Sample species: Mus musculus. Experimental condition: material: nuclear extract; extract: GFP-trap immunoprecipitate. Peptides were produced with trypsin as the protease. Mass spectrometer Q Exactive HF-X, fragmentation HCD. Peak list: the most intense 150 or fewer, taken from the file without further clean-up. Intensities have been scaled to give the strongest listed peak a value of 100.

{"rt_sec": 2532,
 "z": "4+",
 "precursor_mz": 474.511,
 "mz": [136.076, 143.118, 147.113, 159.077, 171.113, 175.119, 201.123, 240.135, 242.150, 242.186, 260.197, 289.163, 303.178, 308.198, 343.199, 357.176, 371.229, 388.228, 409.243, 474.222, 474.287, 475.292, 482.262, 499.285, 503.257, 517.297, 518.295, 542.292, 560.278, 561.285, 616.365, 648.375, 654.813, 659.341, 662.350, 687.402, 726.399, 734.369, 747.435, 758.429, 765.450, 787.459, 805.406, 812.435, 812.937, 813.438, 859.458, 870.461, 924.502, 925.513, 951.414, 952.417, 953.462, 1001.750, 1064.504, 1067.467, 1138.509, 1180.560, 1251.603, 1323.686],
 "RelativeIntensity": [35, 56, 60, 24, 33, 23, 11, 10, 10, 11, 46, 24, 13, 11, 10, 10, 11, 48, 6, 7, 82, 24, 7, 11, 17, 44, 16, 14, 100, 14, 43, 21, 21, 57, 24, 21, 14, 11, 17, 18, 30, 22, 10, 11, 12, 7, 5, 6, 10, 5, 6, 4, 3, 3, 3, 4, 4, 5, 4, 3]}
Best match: TGLATKDGNLHEGDIILK 99%
PTMs: none
Chemical formula: C82H139N23O28
Organism: Mus musculus
Ions assigned:
147.113: y(1)
260.197: y(2)
787.459: y(7)
924.502: y(8)
1323.686: y(12)
662.350: y(12) 2+
726.399: y(13) 2+
812.435: y(15) 2+
159.077: b(2)
343.199: b(4)
242.150: int(GLA)
812.937: y(15) 2+ isotope
813.438: y(15) 2+ 2nd isotope
925.513: y(8) isotope
Further peaks fit a co-eluting peptide: LKEYEAAVEQLK (3+), giving b(2) 242.186, b(3) 371.229, y(4) 517.297, y(5) 616.365, y(6) 687.402, b(6) 734.369, b(7) 805.406